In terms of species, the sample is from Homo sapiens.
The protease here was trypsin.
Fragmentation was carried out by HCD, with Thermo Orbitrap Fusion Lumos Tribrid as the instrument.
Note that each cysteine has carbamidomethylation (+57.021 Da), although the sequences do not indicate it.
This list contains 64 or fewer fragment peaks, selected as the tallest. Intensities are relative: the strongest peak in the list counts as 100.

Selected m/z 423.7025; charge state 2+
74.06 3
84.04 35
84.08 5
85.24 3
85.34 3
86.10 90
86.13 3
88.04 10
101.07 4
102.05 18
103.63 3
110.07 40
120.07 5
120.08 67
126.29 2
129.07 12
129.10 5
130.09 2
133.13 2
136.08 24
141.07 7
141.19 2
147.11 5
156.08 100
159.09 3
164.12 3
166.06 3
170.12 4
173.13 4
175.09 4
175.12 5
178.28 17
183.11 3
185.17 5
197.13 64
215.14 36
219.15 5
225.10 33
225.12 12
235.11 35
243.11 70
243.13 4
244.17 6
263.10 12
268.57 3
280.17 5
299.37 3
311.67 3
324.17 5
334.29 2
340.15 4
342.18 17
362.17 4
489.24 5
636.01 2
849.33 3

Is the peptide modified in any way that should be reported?
The answer is no.

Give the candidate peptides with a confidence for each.
  ELDFVSH (almost certain)

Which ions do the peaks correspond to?
| m/z | ion |
|---|---|
| 156.08 | y1 |
| 86.10 | L/I immonium |
| 243.11 | y2 |
| 120.08 | F immonium |
| 110.07 | H immonium |
| 215.14 | a2 |
| 84.04 | E-H2O immonium |
| 235.11 | int. DF-CO |
| 225.10 | y2-H2O |
| 102.05 | a1 |
| 342.18 | y3 |
| 225.12 | b2-H2O |
| 263.10 | int. DF |
| 88.04 | D immonium |
| 489.24 | y4 |
| 324.17 | y3-H2O |
| 340.15 | b3-H2O |
| 243.13 | b2 |
| 362.17 | int. DFV |

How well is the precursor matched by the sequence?
The error is -1.8 ppm, given a calculated m/z of 423.7032.

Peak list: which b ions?
b2.

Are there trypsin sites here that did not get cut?
Zero missed sites.

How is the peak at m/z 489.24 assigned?
The signal at m/z 489.24 is annotated y4: the last 4 residues (FVSH), charge 1+.